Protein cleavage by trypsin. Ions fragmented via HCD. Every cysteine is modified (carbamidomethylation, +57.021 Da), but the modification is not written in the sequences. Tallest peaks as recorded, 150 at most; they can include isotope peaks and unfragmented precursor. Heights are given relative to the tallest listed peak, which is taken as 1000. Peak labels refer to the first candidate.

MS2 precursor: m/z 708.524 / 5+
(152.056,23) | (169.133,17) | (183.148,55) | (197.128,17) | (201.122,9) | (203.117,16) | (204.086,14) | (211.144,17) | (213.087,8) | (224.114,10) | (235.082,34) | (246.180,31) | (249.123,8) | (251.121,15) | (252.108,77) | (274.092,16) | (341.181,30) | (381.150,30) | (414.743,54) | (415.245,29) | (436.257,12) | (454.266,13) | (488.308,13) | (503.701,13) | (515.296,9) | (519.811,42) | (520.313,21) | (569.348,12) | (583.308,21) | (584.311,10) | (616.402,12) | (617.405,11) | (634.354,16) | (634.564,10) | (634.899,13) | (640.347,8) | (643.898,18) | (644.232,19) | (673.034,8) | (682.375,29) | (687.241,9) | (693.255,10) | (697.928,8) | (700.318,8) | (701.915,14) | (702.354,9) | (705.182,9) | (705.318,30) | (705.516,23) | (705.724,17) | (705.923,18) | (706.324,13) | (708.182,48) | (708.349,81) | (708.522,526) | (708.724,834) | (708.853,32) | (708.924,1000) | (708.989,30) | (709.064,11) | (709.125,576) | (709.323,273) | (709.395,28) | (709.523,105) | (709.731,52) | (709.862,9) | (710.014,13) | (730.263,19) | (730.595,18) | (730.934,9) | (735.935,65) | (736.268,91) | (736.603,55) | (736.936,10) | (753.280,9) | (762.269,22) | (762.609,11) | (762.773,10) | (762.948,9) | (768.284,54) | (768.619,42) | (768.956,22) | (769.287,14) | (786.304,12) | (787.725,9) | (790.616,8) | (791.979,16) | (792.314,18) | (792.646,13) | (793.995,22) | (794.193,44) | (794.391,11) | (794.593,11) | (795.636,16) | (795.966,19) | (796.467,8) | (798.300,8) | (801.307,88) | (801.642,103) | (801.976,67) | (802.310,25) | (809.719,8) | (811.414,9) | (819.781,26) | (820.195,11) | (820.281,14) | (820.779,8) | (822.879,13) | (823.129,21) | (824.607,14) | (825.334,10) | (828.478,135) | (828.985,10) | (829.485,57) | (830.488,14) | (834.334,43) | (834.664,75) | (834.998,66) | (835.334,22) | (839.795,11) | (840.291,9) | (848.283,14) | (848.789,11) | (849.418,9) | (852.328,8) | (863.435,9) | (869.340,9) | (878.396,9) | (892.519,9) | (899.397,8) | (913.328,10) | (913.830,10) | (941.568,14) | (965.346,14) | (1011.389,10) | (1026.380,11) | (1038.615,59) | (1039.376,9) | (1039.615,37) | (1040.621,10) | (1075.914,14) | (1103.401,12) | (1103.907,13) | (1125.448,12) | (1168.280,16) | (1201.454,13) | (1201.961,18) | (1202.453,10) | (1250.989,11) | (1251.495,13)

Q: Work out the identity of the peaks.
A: 246.180 (y2), 488.308 (y4), 616.402 (y5), 828.478 (y7), 414.743 (y7(2+)), 941.568 (y8), 1038.615 (y9), 519.811 (y9(2+)), 569.348 (y10(2+)), 634.354 (y17(3+)), 787.725 (y21(3+)), 252.108 (b2), 381.150 (b3), 798.300 (b8), 869.340 (b9), 503.701 (b10(2+)), 762.269 (b15(2+)), 819.781 (b16(2+)), 848.283 (b17(2+)), 965.346 (b19(2+)), 643.898 (b19(3+)), 1103.401 (b21(2+)), 735.935 (b21(3+)), 768.284 (b22(3+)), 1201.454 (b23(2+)), 801.307 (b23(3+)), 1250.989 (b24(2+)), 834.334 (b24(3+)), 235.082 (b2-NH3), 693.255 (b7-H2O), 224.114 (a2), 708.522 (precursor(5+)), 169.133 (internal PV-CO), 183.148 (internal PL-CO), 197.128 (internal PV), 211.144 (internal PL), 213.087 (internal PD), 341.181 (internal PDK), 454.266 (internal LPDK), 583.308 (internal PDKIE), 682.375 (internal PDKIEV), 415.245 (y7(2+) isotope), 520.313 (y9(2+) isotope), 584.311 (internal PDKIE isotope), 644.232 (b19(3+) isotope), 708.724 (precursor(5+) isotope), 708.924 (precursor(5+) 2nd isotope), 709.125 (precursor(5+) 3rd isotope), 736.268 (b21(3+) isotope), 736.603 (b21(3+) 2nd isotope), 736.936 (b21(3+) 3rd isotope), 762.773 (b15(2+) isotope), 768.619 (b22(3+) isotope), 768.956 (b22(3+) 2nd isotope), 769.287 (b22(3+) 3rd isotope), 801.642 (b23(3+) isotope), 801.976 (b23(3+) 2nd isotope), 802.310 (b23(3+) 3rd isotope), 820.281 (b16(2+) isotope), 820.779 (b16(2+) 2nd isotope), 829.485 (y7 isotope), 830.488 (y7 2nd isotope), 834.664 (b24(3+) isotope), 834.998 (b24(3+) 2nd isotope), 835.334 (b24(3+) 3rd isotope), 848.789 (b17(2+) isotope), 1039.615 (y9 isotope), 1040.621 (y9 2nd isotope), 1103.907 (b21(2+) isotope), 1201.961 (b23(2+) isotope), 1202.453 (b23(2+) 2nd isotope), 1251.495 (b24(2+) isotope)

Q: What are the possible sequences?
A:
* NHETDGGSAHGDDDDDGPHFEPVVPLPDKIEVK	very high, 99%

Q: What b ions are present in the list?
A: b2, b3, b8, b9, b10, b15, b16, b17, b19, b21, b22, b23 and b24.

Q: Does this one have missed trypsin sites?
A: The peptide has 1, after K29.

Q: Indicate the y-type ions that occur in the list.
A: y2, y4, y5, y7, y8, y9, y10, y17 and y21.